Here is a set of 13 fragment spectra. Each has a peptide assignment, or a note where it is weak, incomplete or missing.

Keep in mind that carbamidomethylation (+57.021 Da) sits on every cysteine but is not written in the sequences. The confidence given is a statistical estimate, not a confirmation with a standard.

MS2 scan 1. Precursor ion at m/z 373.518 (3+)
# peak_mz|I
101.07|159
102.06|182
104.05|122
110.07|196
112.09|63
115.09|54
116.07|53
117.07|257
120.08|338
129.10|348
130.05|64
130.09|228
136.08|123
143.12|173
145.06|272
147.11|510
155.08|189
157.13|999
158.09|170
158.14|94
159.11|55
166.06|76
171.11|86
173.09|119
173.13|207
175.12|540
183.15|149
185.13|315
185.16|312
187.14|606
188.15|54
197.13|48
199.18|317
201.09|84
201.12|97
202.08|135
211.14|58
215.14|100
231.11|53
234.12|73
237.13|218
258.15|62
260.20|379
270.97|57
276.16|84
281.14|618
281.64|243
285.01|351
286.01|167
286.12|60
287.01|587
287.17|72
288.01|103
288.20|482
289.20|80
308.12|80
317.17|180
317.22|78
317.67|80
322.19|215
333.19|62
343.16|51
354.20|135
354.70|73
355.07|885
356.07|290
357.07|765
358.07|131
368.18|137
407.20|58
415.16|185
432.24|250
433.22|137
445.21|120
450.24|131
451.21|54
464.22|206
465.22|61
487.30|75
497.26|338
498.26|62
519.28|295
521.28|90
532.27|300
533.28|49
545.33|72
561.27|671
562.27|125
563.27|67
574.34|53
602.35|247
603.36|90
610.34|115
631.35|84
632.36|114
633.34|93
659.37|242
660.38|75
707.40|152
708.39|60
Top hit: not identified
Observed mass: 1117.532 Da

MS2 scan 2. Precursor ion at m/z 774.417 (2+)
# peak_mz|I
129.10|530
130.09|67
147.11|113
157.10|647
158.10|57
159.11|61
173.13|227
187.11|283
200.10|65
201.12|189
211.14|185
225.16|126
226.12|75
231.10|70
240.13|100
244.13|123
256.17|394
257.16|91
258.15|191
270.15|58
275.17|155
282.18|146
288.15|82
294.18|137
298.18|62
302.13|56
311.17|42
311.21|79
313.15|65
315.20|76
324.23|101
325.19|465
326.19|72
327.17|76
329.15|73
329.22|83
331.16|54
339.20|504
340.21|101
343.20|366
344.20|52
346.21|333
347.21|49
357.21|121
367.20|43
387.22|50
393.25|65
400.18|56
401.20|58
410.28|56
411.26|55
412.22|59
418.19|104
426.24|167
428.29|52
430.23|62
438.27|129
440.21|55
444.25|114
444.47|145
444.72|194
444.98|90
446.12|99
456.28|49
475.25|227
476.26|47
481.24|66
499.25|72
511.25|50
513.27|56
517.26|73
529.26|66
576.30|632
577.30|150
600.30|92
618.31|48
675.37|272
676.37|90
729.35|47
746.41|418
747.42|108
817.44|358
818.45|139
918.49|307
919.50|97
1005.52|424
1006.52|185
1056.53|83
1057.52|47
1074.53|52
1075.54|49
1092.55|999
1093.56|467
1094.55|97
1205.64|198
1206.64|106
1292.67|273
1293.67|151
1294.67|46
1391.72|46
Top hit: VGWIVLVDS[+79.9663]GVVPK (prob. 99%)
Observed mass: 1546.819 Da
Stretches of unproven order: V1-G2, W3-I4, V5-S9, G10-V12
Peak assignments: {"y10": 1092.55, "b2": 157.10, "a2": 129.10, "y10 isotope": 1093.56, "b3-H2O or y3-H2O": 325.19, "y3 or b3": 343.20, "y11 or b11": 1205.64, "b4-H2O": 438.27, "y2": 244.13, "y1": 147.11, "a3": 315.20, "y5": 499.25, "y5-H2O": 481.24, "imm(W)": 159.11, "y10-H2O": 1074.53, "a4": 428.29, "b4": 456.28, "y12": 1391.72}

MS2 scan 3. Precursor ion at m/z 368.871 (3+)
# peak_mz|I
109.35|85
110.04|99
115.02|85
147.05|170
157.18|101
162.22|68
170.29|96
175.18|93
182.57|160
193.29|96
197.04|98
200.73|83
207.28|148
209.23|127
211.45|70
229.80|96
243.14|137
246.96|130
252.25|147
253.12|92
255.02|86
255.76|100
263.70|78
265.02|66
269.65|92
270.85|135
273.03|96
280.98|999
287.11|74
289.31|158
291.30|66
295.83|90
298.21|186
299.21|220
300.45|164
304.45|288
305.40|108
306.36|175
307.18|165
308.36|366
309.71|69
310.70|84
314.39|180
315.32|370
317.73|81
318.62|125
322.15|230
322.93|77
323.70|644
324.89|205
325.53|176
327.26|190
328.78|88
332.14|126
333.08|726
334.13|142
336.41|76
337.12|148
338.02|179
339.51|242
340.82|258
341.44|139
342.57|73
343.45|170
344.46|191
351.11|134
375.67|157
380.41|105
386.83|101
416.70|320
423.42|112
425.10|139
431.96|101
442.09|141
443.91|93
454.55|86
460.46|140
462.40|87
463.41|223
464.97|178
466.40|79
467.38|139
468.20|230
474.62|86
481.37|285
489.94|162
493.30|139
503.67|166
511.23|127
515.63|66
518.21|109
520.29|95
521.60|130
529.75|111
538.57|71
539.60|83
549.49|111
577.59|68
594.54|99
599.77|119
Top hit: RSY[+79.9663]LSLRK as its M+2 isotope (prob. 40%) or RS[+79.9663]YLSLRK as its M+2 isotope (prob. 30%) or RSYLS[+79.9663]LRK as its M+2 isotope (prob. 15%)
Observed mass: 1103.591 Da (M+2 peak)
Peak assignments (top candidate): {"y1": 147.05, "y4 2+": 252.25}

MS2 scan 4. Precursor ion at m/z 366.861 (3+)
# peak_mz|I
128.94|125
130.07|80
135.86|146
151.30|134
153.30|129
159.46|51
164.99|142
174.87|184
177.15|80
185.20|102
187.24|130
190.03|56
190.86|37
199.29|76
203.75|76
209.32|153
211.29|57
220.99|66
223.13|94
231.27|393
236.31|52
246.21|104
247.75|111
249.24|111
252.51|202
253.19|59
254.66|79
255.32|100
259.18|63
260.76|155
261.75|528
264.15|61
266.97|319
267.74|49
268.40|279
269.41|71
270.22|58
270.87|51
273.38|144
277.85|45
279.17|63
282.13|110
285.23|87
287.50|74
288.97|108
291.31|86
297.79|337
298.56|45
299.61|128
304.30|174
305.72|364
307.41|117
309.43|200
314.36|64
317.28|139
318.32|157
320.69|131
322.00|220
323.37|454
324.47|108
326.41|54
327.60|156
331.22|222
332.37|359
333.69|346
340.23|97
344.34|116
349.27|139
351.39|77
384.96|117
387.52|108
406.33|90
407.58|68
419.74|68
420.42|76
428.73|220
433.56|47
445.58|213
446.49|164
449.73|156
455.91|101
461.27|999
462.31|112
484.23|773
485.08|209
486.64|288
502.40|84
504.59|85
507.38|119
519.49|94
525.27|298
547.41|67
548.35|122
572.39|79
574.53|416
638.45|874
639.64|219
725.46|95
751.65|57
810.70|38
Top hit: none found
Observed mass: 1097.561 Da

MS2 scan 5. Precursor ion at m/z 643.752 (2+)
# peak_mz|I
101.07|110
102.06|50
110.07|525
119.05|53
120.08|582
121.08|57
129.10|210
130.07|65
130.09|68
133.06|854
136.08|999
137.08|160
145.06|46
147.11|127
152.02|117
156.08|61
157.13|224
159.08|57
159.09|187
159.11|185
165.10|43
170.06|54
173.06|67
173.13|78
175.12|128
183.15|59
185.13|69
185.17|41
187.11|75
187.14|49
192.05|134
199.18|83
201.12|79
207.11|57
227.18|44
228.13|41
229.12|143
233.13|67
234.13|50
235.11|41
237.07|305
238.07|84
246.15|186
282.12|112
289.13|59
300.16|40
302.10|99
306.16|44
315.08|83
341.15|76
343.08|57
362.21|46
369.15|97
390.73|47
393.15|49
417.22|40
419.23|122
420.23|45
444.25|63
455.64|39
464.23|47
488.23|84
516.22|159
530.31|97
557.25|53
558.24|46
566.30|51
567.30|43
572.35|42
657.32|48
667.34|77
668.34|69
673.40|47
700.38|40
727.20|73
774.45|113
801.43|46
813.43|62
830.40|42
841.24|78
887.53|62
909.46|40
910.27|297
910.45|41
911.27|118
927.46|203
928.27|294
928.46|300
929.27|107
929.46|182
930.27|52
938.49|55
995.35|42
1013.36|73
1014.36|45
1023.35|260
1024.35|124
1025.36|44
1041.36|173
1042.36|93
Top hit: not identified
Observed mass: 1285.489 Da

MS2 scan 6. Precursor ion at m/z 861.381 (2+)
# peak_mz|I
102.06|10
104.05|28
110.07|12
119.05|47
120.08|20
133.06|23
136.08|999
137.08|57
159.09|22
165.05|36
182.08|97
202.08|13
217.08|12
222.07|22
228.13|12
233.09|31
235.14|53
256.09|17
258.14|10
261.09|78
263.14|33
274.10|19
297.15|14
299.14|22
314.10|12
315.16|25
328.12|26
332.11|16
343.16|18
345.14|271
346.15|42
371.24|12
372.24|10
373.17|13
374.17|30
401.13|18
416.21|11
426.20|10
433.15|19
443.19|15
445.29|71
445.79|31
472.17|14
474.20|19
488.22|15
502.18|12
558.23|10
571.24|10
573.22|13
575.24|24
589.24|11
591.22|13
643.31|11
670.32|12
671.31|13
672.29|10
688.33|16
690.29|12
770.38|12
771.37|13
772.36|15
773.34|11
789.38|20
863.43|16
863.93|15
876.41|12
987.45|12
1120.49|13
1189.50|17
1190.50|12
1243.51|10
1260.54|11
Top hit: unassigned
Observed mass: 1720.747 Da

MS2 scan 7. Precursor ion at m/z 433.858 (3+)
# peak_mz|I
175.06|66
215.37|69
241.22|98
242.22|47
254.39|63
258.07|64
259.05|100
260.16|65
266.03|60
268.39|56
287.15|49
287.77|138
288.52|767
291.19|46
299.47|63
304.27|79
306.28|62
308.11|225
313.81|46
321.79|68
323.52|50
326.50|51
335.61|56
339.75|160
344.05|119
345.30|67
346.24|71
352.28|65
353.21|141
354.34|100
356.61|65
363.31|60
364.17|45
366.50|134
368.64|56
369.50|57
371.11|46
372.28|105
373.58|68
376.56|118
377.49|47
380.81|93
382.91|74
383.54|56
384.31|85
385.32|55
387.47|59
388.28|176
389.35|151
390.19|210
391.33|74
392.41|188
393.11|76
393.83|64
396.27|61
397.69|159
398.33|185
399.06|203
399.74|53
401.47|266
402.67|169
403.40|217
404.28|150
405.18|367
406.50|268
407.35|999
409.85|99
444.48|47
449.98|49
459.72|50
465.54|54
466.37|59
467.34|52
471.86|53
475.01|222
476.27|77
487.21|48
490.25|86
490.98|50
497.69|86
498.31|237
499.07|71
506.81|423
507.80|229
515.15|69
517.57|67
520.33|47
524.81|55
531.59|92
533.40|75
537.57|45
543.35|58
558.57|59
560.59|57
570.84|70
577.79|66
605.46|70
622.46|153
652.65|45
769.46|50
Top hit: unassigned
Observed mass: 1298.552 Da

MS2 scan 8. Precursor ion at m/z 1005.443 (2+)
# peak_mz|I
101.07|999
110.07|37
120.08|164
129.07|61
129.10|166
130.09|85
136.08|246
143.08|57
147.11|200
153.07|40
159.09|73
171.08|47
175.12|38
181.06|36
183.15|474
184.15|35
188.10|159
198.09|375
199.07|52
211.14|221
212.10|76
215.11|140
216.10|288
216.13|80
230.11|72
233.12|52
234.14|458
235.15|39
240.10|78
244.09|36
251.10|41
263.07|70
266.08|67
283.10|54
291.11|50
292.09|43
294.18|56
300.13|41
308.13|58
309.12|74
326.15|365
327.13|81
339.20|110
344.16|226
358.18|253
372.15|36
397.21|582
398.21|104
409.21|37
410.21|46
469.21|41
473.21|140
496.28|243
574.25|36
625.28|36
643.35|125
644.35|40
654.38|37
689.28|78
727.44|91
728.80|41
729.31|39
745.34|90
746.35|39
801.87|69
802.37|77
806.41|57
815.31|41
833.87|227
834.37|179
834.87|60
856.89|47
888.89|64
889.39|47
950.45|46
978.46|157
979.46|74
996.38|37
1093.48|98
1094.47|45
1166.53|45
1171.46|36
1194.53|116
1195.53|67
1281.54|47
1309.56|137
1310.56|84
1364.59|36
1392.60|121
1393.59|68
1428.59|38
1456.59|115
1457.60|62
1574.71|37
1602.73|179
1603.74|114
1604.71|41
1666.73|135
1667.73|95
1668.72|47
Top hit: unassigned
Observed mass: 2008.871 Da

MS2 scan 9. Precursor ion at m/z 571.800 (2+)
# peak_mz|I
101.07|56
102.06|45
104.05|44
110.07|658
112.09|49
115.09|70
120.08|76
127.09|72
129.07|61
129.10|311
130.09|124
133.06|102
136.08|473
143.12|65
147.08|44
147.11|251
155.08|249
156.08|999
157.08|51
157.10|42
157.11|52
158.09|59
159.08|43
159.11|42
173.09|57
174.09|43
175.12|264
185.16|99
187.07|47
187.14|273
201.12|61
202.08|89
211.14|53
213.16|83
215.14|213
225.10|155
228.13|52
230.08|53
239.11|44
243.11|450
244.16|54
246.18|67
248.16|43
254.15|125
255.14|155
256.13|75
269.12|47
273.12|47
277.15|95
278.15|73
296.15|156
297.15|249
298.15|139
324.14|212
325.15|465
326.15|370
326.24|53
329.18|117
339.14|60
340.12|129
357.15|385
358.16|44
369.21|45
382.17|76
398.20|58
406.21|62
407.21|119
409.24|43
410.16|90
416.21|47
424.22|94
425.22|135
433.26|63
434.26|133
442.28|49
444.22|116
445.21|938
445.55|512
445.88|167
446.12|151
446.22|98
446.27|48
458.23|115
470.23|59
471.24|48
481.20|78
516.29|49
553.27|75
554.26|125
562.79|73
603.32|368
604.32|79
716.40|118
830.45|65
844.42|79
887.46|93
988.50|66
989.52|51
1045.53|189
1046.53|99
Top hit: T[+79.9663]AAVM[+15.9949]TIIPK as its M+2 isotope (prob. 80%) or TAAVM[+15.9949]T[+79.9663]IIPK as its M+2 isotope (prob. 20%)
Observed mass: 1141.585 Da (M+2 peak)
Peak assignments (top candidate): {"y8 2+": 445.21, "b4-H3PO4": 325.15, "y3": 357.15, "y1-H2O": 129.10, "y1": 147.11, "b2-H3PO4": 155.08, "b3": 324.14, "a3": 296.15, "a2": 225.10, "y3-NH3": 340.12, "y5-NH3": 554.26, "y4": 470.23, "y3 isotope": 358.16}

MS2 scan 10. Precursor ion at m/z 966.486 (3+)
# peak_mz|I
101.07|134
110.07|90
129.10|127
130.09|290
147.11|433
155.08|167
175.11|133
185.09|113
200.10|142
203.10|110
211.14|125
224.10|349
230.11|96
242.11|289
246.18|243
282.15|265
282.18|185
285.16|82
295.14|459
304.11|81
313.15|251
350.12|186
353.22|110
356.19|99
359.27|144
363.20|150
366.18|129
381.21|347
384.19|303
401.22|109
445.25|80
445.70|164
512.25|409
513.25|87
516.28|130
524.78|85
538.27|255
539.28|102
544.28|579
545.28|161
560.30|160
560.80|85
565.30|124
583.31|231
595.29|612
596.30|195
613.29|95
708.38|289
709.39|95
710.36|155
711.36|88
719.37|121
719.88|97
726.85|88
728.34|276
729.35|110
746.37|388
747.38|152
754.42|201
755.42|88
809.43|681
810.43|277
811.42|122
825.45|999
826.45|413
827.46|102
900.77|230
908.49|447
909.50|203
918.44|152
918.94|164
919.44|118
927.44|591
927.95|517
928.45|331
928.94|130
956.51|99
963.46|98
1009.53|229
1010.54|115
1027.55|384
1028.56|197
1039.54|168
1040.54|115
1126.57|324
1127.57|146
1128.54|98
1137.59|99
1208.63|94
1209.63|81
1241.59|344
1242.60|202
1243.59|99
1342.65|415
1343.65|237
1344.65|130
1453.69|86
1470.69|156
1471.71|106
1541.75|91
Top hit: none found
Observed mass: 2896.436 Da

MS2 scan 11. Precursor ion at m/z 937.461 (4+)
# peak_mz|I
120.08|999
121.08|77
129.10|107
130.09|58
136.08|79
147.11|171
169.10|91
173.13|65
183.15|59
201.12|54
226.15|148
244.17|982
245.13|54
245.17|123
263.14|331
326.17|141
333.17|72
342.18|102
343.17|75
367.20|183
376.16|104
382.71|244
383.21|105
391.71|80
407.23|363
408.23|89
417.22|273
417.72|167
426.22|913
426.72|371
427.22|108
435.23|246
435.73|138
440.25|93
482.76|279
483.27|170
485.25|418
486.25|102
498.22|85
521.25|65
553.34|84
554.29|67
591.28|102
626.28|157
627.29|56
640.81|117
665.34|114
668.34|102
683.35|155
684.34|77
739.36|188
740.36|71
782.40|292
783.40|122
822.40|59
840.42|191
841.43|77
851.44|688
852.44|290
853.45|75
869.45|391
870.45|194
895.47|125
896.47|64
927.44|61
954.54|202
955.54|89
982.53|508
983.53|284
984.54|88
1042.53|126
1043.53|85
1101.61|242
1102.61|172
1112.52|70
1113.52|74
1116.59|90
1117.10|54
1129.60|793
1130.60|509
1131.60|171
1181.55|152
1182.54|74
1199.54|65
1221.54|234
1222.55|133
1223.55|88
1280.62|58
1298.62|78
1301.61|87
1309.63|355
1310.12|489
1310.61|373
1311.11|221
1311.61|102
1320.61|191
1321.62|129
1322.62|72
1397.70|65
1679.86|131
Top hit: none found
Observed mass: 3745.815 Da

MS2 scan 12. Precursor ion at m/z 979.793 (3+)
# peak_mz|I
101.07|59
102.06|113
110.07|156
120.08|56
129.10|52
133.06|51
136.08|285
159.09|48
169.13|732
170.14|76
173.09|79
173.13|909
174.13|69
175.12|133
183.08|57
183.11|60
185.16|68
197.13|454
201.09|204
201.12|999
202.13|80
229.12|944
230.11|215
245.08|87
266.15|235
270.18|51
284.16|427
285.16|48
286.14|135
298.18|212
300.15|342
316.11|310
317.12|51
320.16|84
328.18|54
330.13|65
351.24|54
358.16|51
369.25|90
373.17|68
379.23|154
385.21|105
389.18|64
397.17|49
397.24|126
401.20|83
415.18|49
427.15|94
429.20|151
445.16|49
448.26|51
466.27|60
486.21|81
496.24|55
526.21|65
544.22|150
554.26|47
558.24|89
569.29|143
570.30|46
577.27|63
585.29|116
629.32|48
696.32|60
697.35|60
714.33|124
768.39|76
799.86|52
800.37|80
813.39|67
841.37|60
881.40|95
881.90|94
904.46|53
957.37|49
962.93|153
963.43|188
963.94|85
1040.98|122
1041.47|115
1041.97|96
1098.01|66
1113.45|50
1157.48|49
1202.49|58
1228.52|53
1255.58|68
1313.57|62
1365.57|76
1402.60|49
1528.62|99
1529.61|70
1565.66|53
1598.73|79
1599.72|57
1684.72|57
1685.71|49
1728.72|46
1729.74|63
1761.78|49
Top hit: none found
Observed mass: 2936.357 Da

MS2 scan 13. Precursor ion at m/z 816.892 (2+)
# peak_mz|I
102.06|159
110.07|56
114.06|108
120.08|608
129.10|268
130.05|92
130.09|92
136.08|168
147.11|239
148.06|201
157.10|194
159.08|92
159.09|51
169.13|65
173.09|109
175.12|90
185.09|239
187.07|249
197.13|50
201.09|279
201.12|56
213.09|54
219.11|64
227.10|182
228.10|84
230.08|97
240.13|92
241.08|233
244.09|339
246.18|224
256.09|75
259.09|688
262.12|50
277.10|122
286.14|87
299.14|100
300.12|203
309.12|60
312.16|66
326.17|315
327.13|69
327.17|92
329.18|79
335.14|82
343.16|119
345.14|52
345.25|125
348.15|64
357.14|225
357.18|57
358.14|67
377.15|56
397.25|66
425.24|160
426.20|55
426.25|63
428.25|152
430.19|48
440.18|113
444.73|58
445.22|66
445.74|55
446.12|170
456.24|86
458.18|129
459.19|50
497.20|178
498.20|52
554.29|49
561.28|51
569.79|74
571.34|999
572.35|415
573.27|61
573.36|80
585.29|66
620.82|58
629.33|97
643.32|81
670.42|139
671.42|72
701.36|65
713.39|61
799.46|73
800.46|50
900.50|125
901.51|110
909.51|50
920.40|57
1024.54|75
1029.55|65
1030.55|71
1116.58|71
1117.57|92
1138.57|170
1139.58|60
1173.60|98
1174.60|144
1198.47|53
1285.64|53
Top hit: unidentified
Observed mass: 1631.769 Da

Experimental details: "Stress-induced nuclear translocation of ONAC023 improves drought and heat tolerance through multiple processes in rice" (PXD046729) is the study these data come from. This one is from Oryza sativa. The instrument was LTQ Orbitrap Velos. Fragment tolerance: 0.5 m/z.